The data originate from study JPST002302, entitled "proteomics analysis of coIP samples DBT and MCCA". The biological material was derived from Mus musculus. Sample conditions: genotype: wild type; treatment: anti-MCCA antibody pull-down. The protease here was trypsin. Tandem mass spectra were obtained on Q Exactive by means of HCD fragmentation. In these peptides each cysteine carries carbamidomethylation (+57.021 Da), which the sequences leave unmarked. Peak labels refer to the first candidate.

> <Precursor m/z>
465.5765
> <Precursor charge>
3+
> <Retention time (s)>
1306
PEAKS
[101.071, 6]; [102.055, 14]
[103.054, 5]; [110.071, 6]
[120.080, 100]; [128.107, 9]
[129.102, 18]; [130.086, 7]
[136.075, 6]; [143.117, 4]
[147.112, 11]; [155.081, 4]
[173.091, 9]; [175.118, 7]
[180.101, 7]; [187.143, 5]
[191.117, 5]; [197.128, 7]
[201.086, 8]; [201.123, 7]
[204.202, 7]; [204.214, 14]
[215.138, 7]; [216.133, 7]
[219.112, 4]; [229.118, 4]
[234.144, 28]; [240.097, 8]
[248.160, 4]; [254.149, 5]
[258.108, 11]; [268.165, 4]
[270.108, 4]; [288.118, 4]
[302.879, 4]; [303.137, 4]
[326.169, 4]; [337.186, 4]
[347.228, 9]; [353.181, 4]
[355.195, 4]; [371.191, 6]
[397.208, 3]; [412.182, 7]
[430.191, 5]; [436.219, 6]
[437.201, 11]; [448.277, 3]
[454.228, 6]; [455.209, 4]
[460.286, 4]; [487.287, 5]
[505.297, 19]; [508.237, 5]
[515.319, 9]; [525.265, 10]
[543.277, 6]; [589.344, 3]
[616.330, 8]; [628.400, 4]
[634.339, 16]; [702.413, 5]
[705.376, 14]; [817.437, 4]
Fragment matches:
| m/z | ion |
|---|---|
| 101.071 | a1 |
| 102.055 | immonium E |
| 120.080 | immonium F |
| 129.102 | y1-H2O |
| 130.086 | y1-NH3 |
| 147.112 | y1 |
| 155.081 | TA-H2O internal |
| 173.091 | TA internal |
| 187.143 | IT-CO internal |
| 191.117 | AF-CO internal |
| 197.128 | IT-H2O internal |
| 201.086 | AE internal |
| 201.123 | IS internal |
| 215.138 | IT internal |
| 216.133 | y2-H2O |
| 219.112 | AF internal |
| 234.144 | y2 |
| 240.097 | b2-H2O |
| 258.108 | b2 |
| 270.108 | EGT-H2O internal |
| 288.118 | EGT internal |
| 347.228 | y3 |
| 353.181 | b3-H2O |
| 371.191 | b3 |
| 448.277 | y4 |
| 454.228 | b4-H2O |
| 455.209 | b4-NH3 |
| 487.287 | y5-H2O |
| 505.297 | y5 |
| 525.265 | b5-H2O |
| 543.277 | b5 |
| 616.330 | y6-H2O |
| 634.339 | y6 |
| 705.376 | y7 |
Proposed peptides: {"QEITAFAEGTISK": "secure"}
Modified residues: none; Protein match: Titin (Ttn, A2ASS6); Position in protein: 3756-3768; Organism: Mus musculus; Residues the ladder does not order: Q1-E2, T4-A5